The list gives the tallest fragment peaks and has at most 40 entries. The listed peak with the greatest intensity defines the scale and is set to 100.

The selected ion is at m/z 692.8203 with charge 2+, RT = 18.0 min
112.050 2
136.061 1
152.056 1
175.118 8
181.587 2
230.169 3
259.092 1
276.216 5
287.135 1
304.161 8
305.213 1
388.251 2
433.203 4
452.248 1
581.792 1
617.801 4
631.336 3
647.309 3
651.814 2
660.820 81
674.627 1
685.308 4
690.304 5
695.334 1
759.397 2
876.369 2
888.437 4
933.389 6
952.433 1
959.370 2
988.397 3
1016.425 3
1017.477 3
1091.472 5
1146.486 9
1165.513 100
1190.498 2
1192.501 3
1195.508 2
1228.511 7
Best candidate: (tmtpro)-M(ox)GGEQEEER - 90%
Modified residues: a TMTpro tag on the N-terminus and oxidation on M1; Molecular formula: C48[13C]7H90N14[15N]2O23S; Calculated mass: 1383.6261 Da; Precursor error: -0.0 ppm; Cleavages seen: 6 of 8; Protein match: Nuclear migration protein nudC (Nudc, O35685); Residues: 1-9; Observed mass: 1383.626 Da; Order not fixed by the main ion series: G3-E4, Q5-E6
Fragment assignments: y1 175.118; y2-NH3 287.135; y2 304.161; intact tag 305.213; y3 433.203; b1 452.248; b4-CH4SO 631.336; parent-CH4SO^2+ 660.820; y5 690.304; b4 695.334; b5-CH4SO 759.397; y7 876.369; b6-CH4SO 888.437; y8 933.389; b6 952.433; b7-CH4SO 1017.477; b8-H2O 1192.501

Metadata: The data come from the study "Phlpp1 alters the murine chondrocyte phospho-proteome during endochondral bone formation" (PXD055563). The sample was taken from Mus musculus. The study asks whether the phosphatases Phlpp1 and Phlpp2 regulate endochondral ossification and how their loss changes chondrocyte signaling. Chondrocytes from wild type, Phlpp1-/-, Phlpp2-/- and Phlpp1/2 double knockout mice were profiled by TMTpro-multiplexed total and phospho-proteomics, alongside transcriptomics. Experimental condition: material: chondrocytes; extract: total protein (unenriched); fraction: 01. The digestion used trypsin. Instrument for these spectra: Orbitrap Fusion Lumos.